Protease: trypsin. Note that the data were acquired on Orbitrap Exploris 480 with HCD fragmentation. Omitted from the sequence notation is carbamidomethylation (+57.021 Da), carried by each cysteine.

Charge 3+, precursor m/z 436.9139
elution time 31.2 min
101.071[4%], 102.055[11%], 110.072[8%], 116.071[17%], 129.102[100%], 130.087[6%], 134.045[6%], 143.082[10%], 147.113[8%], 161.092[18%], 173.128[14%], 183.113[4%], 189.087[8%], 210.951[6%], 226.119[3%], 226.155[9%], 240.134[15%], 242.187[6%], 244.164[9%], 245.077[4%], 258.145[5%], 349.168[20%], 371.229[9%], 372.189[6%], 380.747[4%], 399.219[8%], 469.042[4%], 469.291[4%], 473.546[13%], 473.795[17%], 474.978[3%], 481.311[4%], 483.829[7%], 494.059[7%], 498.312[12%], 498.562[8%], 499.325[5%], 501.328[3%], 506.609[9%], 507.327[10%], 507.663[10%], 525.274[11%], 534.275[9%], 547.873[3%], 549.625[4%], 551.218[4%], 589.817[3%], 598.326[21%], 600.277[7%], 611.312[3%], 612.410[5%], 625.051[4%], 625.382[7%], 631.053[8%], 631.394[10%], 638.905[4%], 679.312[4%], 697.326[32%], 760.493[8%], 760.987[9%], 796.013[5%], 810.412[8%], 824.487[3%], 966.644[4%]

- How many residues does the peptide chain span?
  Residues: 12.

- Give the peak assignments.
  m/z 147.113: y1
m/z 349.168: y3
m/z 600.277: y6
m/z 697.326: y7
m/z 810.412: y8
m/z 534.275: y10^2
m/z 598.326: y11^2
m/z 399.219: y11^3
m/z 242.187: b2
m/z 371.229: b3
m/z 499.325: b4
m/z 612.410: b5
m/z 129.102: y1-H2O
m/z 130.087: y1-NH3
m/z 679.312: y7-H2O
m/z 525.274: y10-H2O^2
m/z 589.817: y11-NH3^2
m/z 481.311: b4-H2O
m/z 551.218: internal PGGHSD
m/z 102.055: immonium E
m/z 110.072: immonium H

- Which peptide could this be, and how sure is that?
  {"IKEKLPGGHSDK": "high, 99%"}